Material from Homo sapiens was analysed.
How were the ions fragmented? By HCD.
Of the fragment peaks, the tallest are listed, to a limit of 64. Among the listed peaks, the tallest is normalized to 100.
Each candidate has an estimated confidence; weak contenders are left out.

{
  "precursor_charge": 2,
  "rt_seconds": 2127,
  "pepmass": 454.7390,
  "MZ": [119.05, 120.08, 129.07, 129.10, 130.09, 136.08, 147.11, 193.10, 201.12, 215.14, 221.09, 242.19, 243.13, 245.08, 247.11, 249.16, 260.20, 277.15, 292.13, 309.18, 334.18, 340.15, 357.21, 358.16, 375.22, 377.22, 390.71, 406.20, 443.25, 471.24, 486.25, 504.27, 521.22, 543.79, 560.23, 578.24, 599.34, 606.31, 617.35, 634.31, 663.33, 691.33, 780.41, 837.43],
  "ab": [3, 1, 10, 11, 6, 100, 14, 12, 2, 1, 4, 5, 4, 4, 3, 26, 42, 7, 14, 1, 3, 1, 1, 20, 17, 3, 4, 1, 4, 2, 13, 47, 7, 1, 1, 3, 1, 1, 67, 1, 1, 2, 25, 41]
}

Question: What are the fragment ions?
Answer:
y1	147.11
y2	260.20
y3	375.22
y4	504.27
y5	617.35
y5^2+	309.18
y6	780.41
y6^2+	390.71
y7	837.43
b2	129.07
b3	292.13
y1-H2O	129.10
y1-NH3	130.09
y2-H2O	242.19
y3-H2O	357.21
y4-H2O	486.25
y5-H2O	599.34
int. GY-CO	193.10
int. IE-CO	215.14
int. GY	221.09
int. IE	243.13
int. ED	245.08
int. YI-CO	249.16
int. YI	277.15
int. GYI	334.18
int. IED-H2O	340.15
int. IED	358.16
int. YIE	406.20
int. IEDL	471.24
int. YIED	521.22
imm Y	136.08

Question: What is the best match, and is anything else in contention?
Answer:
* AGYIEDLK - high, 99%

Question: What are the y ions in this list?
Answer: y1, y2, y3, y4, y5, y6 and y7.